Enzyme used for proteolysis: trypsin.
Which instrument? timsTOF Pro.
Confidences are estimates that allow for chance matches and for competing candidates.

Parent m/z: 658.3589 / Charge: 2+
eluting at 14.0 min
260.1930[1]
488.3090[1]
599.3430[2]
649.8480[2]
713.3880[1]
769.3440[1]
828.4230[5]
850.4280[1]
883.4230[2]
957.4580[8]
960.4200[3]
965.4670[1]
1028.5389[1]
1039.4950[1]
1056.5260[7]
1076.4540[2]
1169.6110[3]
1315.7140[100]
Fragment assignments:
y2: 260.1930
y4: 488.3090
b5: 599.3430
prec-NH3++: 649.8480
b6: 713.3880
b7: 828.4230
b8: 957.4580
b9-NH3: 1039.4950
b9: 1056.5260
b10: 1169.6110
prec: 1315.7140
Leading candidate: RELSINDEVIK - confident, 99%
Modified residues: none
Chemical formula: C56H98N16O20
Error: -8.4 ppm
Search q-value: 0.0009
Observed mass: 1314.703 Da